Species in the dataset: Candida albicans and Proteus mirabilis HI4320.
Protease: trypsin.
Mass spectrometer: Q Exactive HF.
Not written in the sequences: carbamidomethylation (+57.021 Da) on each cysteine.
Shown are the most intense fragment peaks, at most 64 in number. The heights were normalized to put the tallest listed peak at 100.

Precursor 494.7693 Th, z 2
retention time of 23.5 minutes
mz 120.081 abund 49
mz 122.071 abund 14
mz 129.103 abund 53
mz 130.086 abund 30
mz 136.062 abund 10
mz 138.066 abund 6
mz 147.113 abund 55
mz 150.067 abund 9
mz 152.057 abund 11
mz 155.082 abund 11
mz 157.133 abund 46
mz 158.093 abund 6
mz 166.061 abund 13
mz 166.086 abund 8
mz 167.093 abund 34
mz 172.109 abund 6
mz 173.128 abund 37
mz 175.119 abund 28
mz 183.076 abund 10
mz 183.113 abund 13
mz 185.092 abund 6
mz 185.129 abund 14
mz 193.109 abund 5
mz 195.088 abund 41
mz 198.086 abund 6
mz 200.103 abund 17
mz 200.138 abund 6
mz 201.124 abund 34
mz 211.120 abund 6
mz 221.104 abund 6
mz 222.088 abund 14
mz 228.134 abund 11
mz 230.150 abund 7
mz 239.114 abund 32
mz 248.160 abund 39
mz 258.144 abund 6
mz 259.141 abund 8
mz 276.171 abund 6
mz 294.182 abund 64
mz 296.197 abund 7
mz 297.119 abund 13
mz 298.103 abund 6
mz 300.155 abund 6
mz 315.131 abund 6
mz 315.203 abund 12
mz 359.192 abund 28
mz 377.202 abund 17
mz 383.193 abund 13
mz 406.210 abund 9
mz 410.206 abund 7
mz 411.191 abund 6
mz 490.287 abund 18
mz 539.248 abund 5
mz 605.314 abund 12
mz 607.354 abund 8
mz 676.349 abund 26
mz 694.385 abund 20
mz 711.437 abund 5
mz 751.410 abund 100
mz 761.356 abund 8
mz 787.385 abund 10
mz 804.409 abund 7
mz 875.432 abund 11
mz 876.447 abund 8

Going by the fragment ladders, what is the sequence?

For precursor m/z 494.7693 and charge 2+: neutral mass 987.524 Da.

The y-ion series, read from the C-terminus, with a start of 19.018 (water plus a proton):
y1 147.113: +128.095 = K
y2 248.160: +101.047 = T
y3 377.202: +129.042 = E
y4 490.287: +113.085 = L/I
y5 605.314: +115.027 = D
y6 676.349: +71.035 = A
y7 804.409: +128.060 = Q
From the final y ion to the whole peptide (MH+): 184.12 = a gap, perhaps A + L/I

Putting the steps together: [184.12 Da]QADLETK. This is not a full sequence. L = Leu or Ile.

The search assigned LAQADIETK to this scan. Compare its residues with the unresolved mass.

184.12 Da is LA, whose residues add up to 184.121.
The peptide's calculated mass is 987.524 Da.

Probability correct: 0.99
Assigned peaks: y_1-H2O+ = 129.103, y_1-NH3+ = 130.086, y_1+ = 147.113, a_2+ = 157.133, b_2+ = 185.129, y_2-H2O+ = 230.150, y_2+ = 248.160, int. ADI = 300.155, int. QAD = 315.131, y_3-H2O+ = 359.192, y_3+ = 377.202, y_4+ = 490.287, y_5+ = 605.314, y_6+ = 676.349, y_7-NH3+ = 787.385, y_7+ = 804.409